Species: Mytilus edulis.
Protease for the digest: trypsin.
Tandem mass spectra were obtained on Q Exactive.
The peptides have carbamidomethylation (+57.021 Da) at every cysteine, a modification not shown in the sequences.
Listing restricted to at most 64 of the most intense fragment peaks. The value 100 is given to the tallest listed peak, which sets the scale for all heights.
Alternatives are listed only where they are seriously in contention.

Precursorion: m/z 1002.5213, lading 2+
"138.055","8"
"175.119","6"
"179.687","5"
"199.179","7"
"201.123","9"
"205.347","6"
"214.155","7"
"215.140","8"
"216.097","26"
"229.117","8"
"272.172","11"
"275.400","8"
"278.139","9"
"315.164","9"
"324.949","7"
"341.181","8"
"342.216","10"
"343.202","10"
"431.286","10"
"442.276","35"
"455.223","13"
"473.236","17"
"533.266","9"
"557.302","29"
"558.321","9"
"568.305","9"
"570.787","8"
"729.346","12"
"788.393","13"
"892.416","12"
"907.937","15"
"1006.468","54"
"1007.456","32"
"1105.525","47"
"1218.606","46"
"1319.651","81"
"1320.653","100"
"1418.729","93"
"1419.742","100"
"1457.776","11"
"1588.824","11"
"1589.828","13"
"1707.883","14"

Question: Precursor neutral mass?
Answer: 2003.028 Da = 2 × (m/z − 1.00728).

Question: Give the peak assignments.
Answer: 175.12 y1 +R; 272.17 y2 +P; 343.20 y3 +A; 442.28 y4 +V; 557.30 y5 +D; 729.35 y7 +GD; 892.42 y8 +Y; 1006.47 y9 +N; 1105.53 y10 +V; 1218.61 y11 +L; 1319.65 y12 +T; 1418.73 y13 +V; 1588.82 y15 +GI; 201.12 b2 +SL; 315.16 b3 +N; 473.24 b5 +TG; 455.22 b5-H2O; 568.31 b6-H2O; 215.14 internal TL; 216.10 internal NT; 1320.65 y12 iso1; 1419.74 y13 iso1; 1589.83 y15 iso1

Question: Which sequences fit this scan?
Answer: SLNTGIVTLVNYGDDVAPR
Assignment confidence: high
Other possibilities: none

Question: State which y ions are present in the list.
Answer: y1, y2, y3, y4, y5, y7, y8, y9, y10, y11, y12, y13 and y15.

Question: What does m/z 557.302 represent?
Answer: mz=557.302; ion=y5; description=the last 5 residues (DVAPR), charge 1+

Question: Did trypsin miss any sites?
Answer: There are none.